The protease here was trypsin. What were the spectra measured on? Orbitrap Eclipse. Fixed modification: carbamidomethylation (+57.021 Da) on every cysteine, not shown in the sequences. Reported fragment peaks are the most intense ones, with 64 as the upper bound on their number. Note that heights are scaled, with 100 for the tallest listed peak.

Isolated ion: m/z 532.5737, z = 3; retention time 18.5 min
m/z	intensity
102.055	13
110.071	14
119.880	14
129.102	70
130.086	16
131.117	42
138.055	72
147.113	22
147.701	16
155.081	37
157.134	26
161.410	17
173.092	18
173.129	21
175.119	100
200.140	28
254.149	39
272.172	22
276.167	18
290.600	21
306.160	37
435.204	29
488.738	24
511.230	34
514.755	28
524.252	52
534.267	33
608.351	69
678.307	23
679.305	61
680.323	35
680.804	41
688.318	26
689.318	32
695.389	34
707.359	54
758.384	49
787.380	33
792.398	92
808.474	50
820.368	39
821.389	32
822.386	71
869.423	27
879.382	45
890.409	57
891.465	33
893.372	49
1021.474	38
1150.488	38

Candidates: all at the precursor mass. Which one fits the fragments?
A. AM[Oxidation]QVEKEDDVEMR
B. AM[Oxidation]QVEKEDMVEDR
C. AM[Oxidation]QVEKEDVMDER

AM[Oxidation]QVEKEDDVEMR, labeled A.

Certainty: 99%
Annotation:
  102.055 imm. E
  155.081 b2-CH4SO
  175.119 y1
  306.160 y2
  435.204 y3
  511.230 y8(2+)
  534.267 y4
  680.323 y11-H2O(2+)
  680.804 y11-NH3(2+)
  689.318 y11(2+)
  893.372 y7
  1021.474 y8
  1150.488 y9